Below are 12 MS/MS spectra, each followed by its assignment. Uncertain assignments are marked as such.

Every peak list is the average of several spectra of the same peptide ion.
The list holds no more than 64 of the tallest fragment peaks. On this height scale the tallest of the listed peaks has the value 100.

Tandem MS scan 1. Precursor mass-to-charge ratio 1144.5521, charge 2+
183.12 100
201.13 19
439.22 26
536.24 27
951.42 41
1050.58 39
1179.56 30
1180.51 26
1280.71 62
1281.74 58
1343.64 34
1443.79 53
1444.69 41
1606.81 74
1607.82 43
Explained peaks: 951.42: y8, 1050.58: y9, 1179.56: y10, 1443.79: y12, 1606.81: y13, 1180.51: y10 13C, 1444.69: y12 13C, 1607.82: y13 13C
Best candidate: ENEPIVYTYEVNFVESDIK
How sure: 90%
Residues whose order the peaks leave open: E1-V6, T8-Y9, N12-K19

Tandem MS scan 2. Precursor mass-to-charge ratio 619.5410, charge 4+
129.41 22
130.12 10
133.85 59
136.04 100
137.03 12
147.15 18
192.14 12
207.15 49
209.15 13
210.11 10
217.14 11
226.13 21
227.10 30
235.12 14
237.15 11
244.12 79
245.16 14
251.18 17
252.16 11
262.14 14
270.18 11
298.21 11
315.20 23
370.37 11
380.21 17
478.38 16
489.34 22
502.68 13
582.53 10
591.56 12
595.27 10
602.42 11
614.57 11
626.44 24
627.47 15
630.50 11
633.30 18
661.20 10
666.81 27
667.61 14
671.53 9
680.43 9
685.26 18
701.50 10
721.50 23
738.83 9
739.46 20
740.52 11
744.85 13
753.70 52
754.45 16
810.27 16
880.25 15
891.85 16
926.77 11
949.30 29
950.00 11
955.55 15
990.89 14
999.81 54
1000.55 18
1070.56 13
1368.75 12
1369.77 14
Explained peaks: 147.15: y1, 262.14: y2, 489.34: y4, 626.44: y5, 739.46: y6, 370.37: y6++, 955.55: y8, 1070.56: y9, 1368.75: y12, 753.70: y13++, 810.27: y14++, 891.85: y15++, 949.30: y16++, 633.30: y16+++, 999.81: y17++, 244.12: b2, 315.20: b3, 130.12: y1-NH3, 721.50: y6-H2O, 226.13: b2-H2O, 227.10: b2-NH3, 298.21: b3-NH3, 630.50: b11-H2O++, 478.38: y8++ or b4, 136.04: imm. Y, 740.52: y6 13C
Best candidate: DQAYTDYLHGIQDSELHNLDK
How sure: 99%
Residues whose order the peaks leave open: D1-Q2, G10-Q12, S14-E15, N18-L19

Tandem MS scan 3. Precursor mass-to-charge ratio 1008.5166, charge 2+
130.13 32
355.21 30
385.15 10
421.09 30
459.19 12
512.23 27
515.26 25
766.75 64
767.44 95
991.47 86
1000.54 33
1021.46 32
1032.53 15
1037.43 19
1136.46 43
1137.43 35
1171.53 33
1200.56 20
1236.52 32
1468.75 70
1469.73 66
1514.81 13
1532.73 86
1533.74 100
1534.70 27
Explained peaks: 1021.46: y8, 1136.46: y9, 1532.73: y13, 766.75: y13++, 1514.81: y13-H2O, 1137.43: y9 13C, 1533.74: y13 13C
Best candidate: EIIQPTVVDHASFM(+15.99)VWK
How sure: 55%

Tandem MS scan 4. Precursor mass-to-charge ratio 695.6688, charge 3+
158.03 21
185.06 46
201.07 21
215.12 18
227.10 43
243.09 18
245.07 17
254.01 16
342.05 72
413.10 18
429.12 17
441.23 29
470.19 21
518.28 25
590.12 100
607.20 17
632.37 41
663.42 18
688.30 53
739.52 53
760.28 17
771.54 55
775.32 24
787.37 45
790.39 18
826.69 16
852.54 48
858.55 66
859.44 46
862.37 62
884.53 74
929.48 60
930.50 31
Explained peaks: 518.28: y4, 688.30: y6, 787.37: y7, 858.55: y8, 929.48: y9, 607.20: y11++, 771.54: y15++, 884.53: y17++, 590.12: y17+++, 158.03: y1-NH3, 775.32: b16-H2O++, 859.44: y8 13C, 930.50: y9 13C
Best candidate: ETSPEDVGGM(+15.99)HAAVGILTER
How sure: 90%
From protein: Pyruvate, phosphate dikinase 1, chloroplastic (PPDK1, P11155)
Residues whose order the peaks leave open: E1-S3, P4-E5, D6-G9, M10-H11, G15-I16, L17-R20

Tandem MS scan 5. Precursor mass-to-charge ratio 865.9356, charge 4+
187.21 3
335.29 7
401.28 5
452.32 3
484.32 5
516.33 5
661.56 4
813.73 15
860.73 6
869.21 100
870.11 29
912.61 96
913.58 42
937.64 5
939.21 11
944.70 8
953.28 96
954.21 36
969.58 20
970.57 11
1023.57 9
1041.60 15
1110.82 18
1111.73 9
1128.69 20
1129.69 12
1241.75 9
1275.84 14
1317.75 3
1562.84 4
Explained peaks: 335.29: y3, 912.61: y9, 1041.60: y10, 1128.69: y11, 1241.75: y12, 969.58: b9, 869.21: b15++, 953.28: b17++, 1110.82: b20++, 1023.57: y10-H2O, 913.58: y9 13C, 970.57: b9 13C
Best candidate: ARDPPTPAYPHIEYQPAPAM(+15.99)LSEPPQAALTSK
How sure: 90%
Residues whose order the peaks leave open: A1-Y9, P10-Q15, P16-A17, P18-M20, P24-L29, T30-K32

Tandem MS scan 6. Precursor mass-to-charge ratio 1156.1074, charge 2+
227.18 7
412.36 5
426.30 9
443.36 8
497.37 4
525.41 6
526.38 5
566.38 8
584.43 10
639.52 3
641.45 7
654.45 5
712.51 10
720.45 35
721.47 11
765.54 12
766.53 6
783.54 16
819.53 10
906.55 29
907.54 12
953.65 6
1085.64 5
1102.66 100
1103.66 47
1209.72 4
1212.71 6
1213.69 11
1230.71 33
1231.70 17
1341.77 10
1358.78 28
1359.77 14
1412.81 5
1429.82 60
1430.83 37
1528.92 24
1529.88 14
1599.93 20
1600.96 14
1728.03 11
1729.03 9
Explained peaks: 720.45: y7, 819.53: y8, 906.55: y9, 1102.66: y11, 1230.71: y12, 1358.78: y13, 1429.82: y14, 1528.92: y15, 1599.93: y16, 1728.03: y17, 584.43: b5, 712.51: b6, 783.54: b7, 953.65: b9, 1209.72: b11, 1085.64: y11-NH3, 1212.71: y12-H2O, 1213.69: y12-NH3, 1341.77: y13-NH3, 1412.81: y14-NH3, 227.18: b2-H2O, 566.38: b5-H2O, 765.54: b7-H2O, 443.36: a4, 721.47: y7 13C, 907.54: y9 13C, 1103.66: y11 13C, 1231.70: y12 13C, 1359.77: y13 13C, 1430.83: y14 13C, 1529.88: y15 13C, 1600.96: y16 13C, 1729.03: y17 13C
Best candidate: EDLLLQAVAQQPVSVGIC(+57.02)GSAR
How sure: 90%
Residues whose order the peaks leave open: E1-L5, P12-V13, G16-R22

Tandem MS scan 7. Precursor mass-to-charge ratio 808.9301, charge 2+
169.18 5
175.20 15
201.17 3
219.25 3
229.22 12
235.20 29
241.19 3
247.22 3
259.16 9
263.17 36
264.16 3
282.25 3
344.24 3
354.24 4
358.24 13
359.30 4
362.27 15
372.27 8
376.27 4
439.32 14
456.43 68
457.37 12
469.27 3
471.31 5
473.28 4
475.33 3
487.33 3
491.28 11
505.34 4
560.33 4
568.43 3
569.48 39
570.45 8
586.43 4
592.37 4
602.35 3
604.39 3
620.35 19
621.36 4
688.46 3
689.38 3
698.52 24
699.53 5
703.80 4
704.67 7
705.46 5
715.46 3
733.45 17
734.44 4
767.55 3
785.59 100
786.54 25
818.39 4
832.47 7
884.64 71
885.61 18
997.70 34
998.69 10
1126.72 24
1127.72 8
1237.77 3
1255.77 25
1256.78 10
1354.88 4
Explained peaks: 175.20: y1, 359.30: y3, 456.43: y4, 569.48: y5, 698.52: y6, 785.59: y7, 884.64: y8, 997.70: y9, 1126.72: y10, 1255.77: y11, 1354.88: y12, 263.17: b2, 362.27: b3, 491.28: b4, 620.35: b5, 733.45: b6, 832.47: b7, 439.32: y4-NH3, 767.55: y7-H2O, 1237.77: y11-H2O, 344.24: b3-H2O, 473.28: b4-H2O, 602.35: b5-H2O, 715.46: b6-H2O, 235.20: a2, 592.37: a5, 457.37: y4 13C, 570.45: y5 13C, 621.36: b5 13C, 699.53: y6 13C, 734.44: b6 13C, 786.54: y7 13C, 885.61: y8 13C, 998.69: y9 13C, 1127.72: y10 13C, 1256.78: y11 13C
Best candidate: DFVEELVSEIPAIR
How sure: 99%
Residues whose order the peaks leave open: D1-F2, A12-I13

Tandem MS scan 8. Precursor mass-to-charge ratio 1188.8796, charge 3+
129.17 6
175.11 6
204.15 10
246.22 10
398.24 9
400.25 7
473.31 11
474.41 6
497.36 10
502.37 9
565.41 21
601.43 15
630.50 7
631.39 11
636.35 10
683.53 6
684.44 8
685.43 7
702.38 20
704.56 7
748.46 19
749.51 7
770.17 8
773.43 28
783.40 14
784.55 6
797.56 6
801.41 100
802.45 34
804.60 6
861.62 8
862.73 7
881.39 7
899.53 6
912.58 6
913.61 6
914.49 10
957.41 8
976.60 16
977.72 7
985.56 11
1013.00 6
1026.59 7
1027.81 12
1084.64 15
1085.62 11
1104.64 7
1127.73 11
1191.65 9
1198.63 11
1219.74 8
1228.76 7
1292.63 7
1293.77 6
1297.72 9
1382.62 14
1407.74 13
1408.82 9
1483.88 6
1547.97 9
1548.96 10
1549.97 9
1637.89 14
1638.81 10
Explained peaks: 175.11: y1, 246.22: y2, 473.31: y5, 601.43: y6, 748.46: y7, 861.62: y8, 976.60: y9, 1104.64: y10, 1191.65: y11, 1292.63: y12, 1407.74: y13, 704.56: y13++, 1637.89: y15, 1382.62: y26++, 502.37: b4, 631.39: b5, 702.38: b6, 801.41: b7, 985.56: b9, 1084.64: b10, 1198.63: b11, 1297.72: b12, 1483.88: b14, 398.24: y4-H2O, 684.44: b6-H2O, 783.40: b7-H2O, 881.39: b8-NH3, 773.43: a7, 749.51: y7 13C, 784.55: b7-H2O 13C, 802.45: b7 13C, 977.72: y9 13C, 1085.62: b10 13C, 1293.77: y12 13C, 1408.82: y13 13C, 1638.81: y15 13C
Best candidate: ERTDEAVPSVNVGESEQ(+0.98)VTEDTSQDIM(+15.99)QGGLAR
How sure: 95%
Residues whose order the peaks leave open: E1-D4, P8-S9, G13-E14, S15-V18, T19-E20, G29-L31

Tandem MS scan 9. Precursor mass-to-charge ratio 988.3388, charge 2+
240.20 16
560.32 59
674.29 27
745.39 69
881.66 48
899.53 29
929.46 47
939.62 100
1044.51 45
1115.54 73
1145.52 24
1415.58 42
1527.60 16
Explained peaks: 674.29: y8, 745.39: y9, 929.46: y11-H3PO4, 1044.51: y12-H3PO4, 1115.54: y13-H3PO4, 881.66: y18-H3PO4++, 1527.60: b14-H2O, 939.62: prec-H3PO4++
Best candidate: DHLDS(+79.97)DADS(+79.97)DADAGAGAGR
How sure: 90%
Residues whose order the peaks leave open: D1-D10, D12-R19

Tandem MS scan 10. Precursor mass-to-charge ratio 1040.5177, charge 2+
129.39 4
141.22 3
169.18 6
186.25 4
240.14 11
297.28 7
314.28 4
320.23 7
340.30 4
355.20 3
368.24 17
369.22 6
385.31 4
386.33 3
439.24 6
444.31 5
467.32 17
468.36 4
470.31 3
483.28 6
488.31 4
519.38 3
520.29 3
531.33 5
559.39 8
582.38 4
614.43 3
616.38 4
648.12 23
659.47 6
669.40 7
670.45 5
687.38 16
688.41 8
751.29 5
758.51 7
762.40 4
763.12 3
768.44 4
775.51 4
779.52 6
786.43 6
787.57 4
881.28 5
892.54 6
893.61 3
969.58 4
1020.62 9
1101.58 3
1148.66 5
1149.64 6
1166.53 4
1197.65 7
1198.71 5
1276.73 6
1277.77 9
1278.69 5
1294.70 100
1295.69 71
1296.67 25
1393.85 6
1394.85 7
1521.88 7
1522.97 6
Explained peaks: 775.51: y7, 969.58: y9, 1197.65: y11, 1294.70: y12, 648.12: y12++, 1393.85: y13, 1521.88: y15, 320.23: b3, 488.31: b5, 559.39: b6, 616.38: b7, 687.38: b8, 786.43: b9, 385.31: y3-H2O, 1276.73: y12-H2O, 1277.77: y12-NH3, 470.31: b5-H2O, 669.40: b8-H2O, 768.44: b9-H2O, 531.33: a6, 659.47: a8, 787.57: b9 13C, 1198.71: y11 13C, 1278.69: y12-NH3 13C, 1295.69: y12 13C, 1522.97: y15 13C
Best candidate: DGFPAAGAVPPMGHSTALQQK
How sure: 99%
Residues whose order the peaks leave open: D1-F3, P4-A5, P11-M12, G13-H14, S15-K21

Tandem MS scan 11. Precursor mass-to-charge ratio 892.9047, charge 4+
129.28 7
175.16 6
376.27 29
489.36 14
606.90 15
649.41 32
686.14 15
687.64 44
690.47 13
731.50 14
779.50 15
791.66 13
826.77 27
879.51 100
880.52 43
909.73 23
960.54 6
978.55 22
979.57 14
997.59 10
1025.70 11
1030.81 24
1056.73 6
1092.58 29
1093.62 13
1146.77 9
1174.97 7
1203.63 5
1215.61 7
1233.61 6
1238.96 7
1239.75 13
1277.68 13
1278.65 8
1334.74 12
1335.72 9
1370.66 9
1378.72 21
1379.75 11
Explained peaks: 175.16: y1, 376.27: y4, 489.36: y5, 649.41: y6, 879.51: y8, 978.55: y9, 1092.58: y10, 1277.68: y12, 1378.72: y13, 779.50: y22+++, 997.59: y28+++, 1233.61: b11, 1370.66: b12, 686.14: b12++, 791.66: b15++, 909.73: b17++, 606.90: b17+++, 1030.81: b19++, 687.64: b19+++, 1146.77: b21++, 1174.97: b22++, 1238.96: b23++, 826.77: b23+++, 1215.61: b11-H2O, 880.52: y8 13C, 979.57: y9 13C, 1093.62: y10 13C, 1278.65: y12 13C, 1379.75: y13 13C
Best candidate: AFFDVHDQEGSHPGGVHLEMTGQNVTEC(+57.02)IGGSR
How sure: 99%
Residues whose order the peaks leave open: A1-V5, H6-S11, P13-G15, V16-H17, L18-E19, T26-E27, G30-S32

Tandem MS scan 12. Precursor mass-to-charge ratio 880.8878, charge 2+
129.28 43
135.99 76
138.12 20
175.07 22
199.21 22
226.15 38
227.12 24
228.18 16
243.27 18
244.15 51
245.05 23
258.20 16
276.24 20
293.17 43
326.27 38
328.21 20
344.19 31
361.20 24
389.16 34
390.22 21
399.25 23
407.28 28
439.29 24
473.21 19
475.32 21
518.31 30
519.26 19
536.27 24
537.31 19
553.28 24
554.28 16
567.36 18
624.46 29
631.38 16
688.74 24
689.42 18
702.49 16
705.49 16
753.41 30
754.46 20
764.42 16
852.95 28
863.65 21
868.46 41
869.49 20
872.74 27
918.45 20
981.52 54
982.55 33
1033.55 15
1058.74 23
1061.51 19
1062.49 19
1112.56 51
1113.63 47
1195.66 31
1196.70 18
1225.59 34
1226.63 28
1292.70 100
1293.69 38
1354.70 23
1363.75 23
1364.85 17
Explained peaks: 276.24: y2, 439.29: y3, 553.28: y4, 624.46: y5, 753.41: y6, 868.46: y7, 981.52: y8, 1112.56: y9, 1225.59: y10, 1354.70: y11, 244.15: b2, 407.28: b3, 536.27: b4, 258.20: y2-H2O, 226.15: b2-H2O, 389.16: b3-H2O, 518.31: b4-H2O, 631.38: b5-H2O, 135.99: imm. Y, 869.49: y7 13C, 982.55: y8 13C, 1226.63: y10 13C
Best candidate: ENYELMLDEANYEK
How sure: 99%
Residues whose order the peaks leave open: E1-N2, E13-K14

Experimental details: Sample from Zea mays. Precursor fragmentation: HCD. The fragment scans are low resolution (about ±0.5 m/z).